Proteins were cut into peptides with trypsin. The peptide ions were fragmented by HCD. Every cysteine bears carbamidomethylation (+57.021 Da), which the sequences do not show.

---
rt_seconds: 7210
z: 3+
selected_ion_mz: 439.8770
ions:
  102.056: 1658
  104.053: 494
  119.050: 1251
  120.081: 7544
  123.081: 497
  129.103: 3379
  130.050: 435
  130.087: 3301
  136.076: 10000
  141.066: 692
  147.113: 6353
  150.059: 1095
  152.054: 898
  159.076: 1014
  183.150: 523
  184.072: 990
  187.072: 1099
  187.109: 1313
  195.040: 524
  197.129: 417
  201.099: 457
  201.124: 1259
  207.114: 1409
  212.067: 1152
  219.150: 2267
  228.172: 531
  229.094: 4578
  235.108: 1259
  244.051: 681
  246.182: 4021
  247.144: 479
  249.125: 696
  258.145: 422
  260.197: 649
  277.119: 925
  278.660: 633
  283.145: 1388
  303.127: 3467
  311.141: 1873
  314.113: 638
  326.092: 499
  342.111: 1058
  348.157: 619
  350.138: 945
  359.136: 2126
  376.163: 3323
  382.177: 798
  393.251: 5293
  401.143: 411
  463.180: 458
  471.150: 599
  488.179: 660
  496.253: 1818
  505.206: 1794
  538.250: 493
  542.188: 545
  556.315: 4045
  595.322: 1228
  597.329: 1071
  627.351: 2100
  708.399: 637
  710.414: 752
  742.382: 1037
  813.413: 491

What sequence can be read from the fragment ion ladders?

The precursor appears at m/z 439.8770 with charge 3+; its neutral mass is 1316.609 Da.

y ladder, starting at 19.018 for water plus a proton, read from the C-terminus:
y1 147.113: +128.095 = K
y2 246.182: +99.069 = V
y3 393.251: +147.069 = F
y4 556.315: +163.064 = Y
y5 627.351: +71.036 = A
y6 742.382: +115.031 = D
y7 813.413: +71.031 = A
Intact peptide (MH+) less the final y ion: 504.20 = a gap, left open

b ladder from the N-terminus, baseline proton = 1.007:
b2 229.094: +228.087 = perhaps M + P, or N + N (order unknown)
b3 376.163: +147.069 = F
b4 505.206: +129.043 = E

Reading, N- to C-terminus: [gap 228.087]FEADAYFVK (unresolved stretches are given as masses).

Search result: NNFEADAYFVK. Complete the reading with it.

- NN: calculated 228.086, observed 228.087
Total: 1316.604 Da calculated, 1316.609 Da from the precursor.

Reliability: almost certain
Explained peaks:
147.113 y1
246.182 y2
393.251 y3
197.129 y3++
556.315 y4
278.660 y4++
627.351 y5
742.382 y6
813.413 y7
229.094 b2
376.163 b3
505.206 b4
129.103 y1-H2O
130.087 y1-NH3
228.172 y2-H2O
212.067 b2-NH3
359.136 b3-NH3
488.179 b4-NH3
201.099 a2
159.076 internal-AD-CO
187.072 internal-AD
207.114 internal-AY-CO
219.150 internal-FV-CO
235.108 internal-AY
247.144 internal-FV
249.125 internal-FE-CO
277.119 internal-FE
283.145 internal-YF-CO
311.141 internal-YF
348.157 internal-FEA
350.138 internal-DAY
382.177 internal-AYF
102.056 immonium E
120.081 immonium F
136.076 immonium Y